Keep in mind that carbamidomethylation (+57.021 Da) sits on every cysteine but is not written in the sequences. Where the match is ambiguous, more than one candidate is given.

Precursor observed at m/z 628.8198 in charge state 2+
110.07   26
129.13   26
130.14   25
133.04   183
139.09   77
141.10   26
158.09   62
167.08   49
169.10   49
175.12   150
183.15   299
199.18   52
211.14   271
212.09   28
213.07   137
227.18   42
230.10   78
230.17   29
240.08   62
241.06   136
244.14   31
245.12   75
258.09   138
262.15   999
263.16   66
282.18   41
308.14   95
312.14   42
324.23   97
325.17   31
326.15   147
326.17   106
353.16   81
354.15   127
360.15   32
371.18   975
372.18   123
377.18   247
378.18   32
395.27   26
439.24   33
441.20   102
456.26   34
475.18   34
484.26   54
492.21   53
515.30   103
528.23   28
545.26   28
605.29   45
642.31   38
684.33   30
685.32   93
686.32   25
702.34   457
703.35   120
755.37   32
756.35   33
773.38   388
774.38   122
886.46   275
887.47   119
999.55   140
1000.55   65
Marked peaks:
175.12 → y1 +R
702.34 → y6
773.38 → y7 +A
886.46 → y8 +I
371.18 → b4
484.26 → b5 +I
158.09 → y1-NH3
244.14 → y2-H3PO4
439.24 → y4-NH3
685.32 → y6-NH3
755.37 → y7-H2O
756.35 → y7-NH3
183.15 → b2-H2O
282.18 → b3-H2O
353.16 → b4-H2O
372.18 → b4 M+1
686.32 → y6-NH3 M+1
703.35 → y6 M+1
774.38 → y7 M+1
887.47 → y8 M+1
Best candidate: LSVAIAFVGGS[Phospho]R - 0.75; else KEVLTNM[Oxidation]YSR - 0.10; else other - 0.15
Different peptides fit this precursor.

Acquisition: Species: Mus musculus. Experimental condition: strain: C57BL/6J; material: pancreatic islets. Fragment masses are of low resolution, good to about 0.5 m/z.